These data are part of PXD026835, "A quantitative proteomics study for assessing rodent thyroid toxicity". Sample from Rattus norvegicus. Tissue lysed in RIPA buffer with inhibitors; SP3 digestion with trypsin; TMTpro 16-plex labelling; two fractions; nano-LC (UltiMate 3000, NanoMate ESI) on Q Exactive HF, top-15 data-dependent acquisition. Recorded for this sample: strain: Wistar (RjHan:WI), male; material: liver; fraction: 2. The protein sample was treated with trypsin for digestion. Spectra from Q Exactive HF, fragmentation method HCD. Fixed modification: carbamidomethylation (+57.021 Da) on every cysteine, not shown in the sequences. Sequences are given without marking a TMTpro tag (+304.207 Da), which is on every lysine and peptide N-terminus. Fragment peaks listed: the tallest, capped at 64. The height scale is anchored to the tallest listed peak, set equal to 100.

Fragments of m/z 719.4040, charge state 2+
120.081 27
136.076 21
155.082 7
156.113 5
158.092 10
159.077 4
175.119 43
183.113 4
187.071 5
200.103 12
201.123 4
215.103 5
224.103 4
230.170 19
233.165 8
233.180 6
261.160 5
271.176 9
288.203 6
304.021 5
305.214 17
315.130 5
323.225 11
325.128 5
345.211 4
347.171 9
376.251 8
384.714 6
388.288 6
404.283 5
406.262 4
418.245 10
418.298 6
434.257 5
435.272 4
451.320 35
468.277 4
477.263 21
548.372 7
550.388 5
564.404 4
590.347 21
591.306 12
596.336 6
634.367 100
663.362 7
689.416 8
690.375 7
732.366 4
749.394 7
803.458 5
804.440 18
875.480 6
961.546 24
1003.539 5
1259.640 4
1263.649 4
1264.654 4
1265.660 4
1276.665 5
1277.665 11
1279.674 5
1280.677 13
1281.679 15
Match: GDIVDAQFLR - 99%
PTMs: only the fixed ones
Error: -1.0 ppm
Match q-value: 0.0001
Measured neutral mass: 1436.793 Da
Residues whose order the peaks leave open: G1-D2
What each peak is: [(634.37, "y5"), (175.12, "y1"), (120.08, "imm F"), (961.55, "y8"), (590.35, "b3"), (477.26, "b2"), (804.44, "b5"), (305.21, "tag ion"), (200.10, "int AQ"), (418.25, "y3-17"), (158.09, "y1-17"), (347.17, "int AQF"), (271.18, "y2-17"), (689.42, "b4"), (233.17, "int FL-28"), (749.39, "y6"), (875.48, "b6"), (288.20, "y2"), (187.07, "int DA"), (1003.54, "b7"), (261.16, "int FL"), (315.13, "int DAQ"), (215.10, "int VD"), (435.27, "y3"), (732.37, "y6-17"), (159.08, "int DA-28")]